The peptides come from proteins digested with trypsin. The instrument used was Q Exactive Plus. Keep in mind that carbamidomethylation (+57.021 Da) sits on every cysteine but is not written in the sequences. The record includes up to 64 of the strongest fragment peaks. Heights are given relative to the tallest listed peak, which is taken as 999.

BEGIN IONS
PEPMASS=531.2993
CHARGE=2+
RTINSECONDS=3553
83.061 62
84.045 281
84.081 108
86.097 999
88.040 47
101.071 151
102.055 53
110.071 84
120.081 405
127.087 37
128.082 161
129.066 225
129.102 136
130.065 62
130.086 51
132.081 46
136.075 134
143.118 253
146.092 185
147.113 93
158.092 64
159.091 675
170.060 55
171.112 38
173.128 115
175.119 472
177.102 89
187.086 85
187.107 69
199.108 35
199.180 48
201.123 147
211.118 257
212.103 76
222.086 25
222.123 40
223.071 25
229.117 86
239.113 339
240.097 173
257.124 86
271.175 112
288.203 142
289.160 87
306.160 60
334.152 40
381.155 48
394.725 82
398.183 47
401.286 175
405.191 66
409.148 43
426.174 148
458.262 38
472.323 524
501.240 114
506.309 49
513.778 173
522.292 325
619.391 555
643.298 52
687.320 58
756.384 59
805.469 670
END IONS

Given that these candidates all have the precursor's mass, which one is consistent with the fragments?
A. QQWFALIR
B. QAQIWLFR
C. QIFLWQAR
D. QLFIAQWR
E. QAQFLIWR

Answer: A
Matches (b and y ions) = 7 for A, 1 for B, 1 for C, 1 for D and 1 for E.

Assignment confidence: 0.99
Peak assignments:
- 84.05: Q-NH3 immonium
- 86.10: L/I immonium
- 101.07: a1+
- 120.08: F immonium
- 158.09: y1-NH3+
- 159.09: W immonium
- 175.12: y1+
- 239.11: b2-H2O+
- 240.10: b2-NH3+
- 257.12: b2+
- 271.18: y2-NH3+
- 288.20: y2+
- 306.16: int. WF-CO
- 334.15: int. WF
- 394.73: y6-NH3++
- 401.29: y3+
- 405.19: int. WFA
- 426.17: b3-NH3+
- 472.32: y4+
- 522.29: parent-H2O++
- 619.39: y5+
- 643.30: b5-H2O+
- 756.38: b6-H2O+
- 805.47: y6+